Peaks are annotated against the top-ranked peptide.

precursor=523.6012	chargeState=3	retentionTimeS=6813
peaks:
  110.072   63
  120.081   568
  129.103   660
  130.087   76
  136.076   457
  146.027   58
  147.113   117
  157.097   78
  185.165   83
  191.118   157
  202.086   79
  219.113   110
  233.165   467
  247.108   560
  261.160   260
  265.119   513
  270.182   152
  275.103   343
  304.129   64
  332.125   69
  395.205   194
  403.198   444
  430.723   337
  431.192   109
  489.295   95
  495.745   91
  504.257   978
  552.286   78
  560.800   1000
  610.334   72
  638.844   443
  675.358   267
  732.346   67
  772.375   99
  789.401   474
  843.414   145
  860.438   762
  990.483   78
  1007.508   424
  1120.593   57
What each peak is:
Imm-F: 120.08
y1-H2O: 129.10
y1-NH3: 130.09
Imm-Y: 136.08
y1: 147.11
internal-GV: 157.10
internal-FA-CO: 191.12
internal-FA: 219.11
internal-IF-CO: 233.17
internal-IF: 261.16
a2: 265.12
internal-GVI: 270.18
b2-H2O: 275.10
b3-H2O: 332.13
y6^2+: 395.21
y7^2+: 430.72
b4-H2O: 431.19
y3: 489.30
y8-NH3^2+: 495.75
y8^2+: 504.26
y9-NH3^2+: 552.29
y9^2+: 560.80
y10^2+: 610.33
y11^2+: 638.84
y5: 675.36
y6-NH3: 772.38
y6: 789.40
y7-NH3: 843.41
y7: 860.44
y8-NH3: 990.48
y8: 1007.51
y9: 1120.59
Putative peptide: EYGVIFANGERWK
Est. probability: 0.99
Calculated monoisotopic mass: 1567.7783 Da
Error: +2.2 ppm
Bonds covered: 9 of 12
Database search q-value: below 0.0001
From protein: Cytochrome P450 2B10 (Cyp2b10, P12791)
Residues: 110-122
Residues the ladder does not order: E1-Y2, G9-E10, R11-W12

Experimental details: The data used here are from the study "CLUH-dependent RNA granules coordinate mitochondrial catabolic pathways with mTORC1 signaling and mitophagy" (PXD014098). In terms of species, the sample is from Mus musculus. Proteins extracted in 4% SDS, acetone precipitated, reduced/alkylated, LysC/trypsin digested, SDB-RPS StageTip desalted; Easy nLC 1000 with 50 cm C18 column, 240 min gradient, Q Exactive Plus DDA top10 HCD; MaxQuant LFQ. Sample details: material: primary hepatocytes; genotype: liver-specific Cluh knockout. Proteins were subjected to digestion with trypsin. Fragment ions were generated by HCD.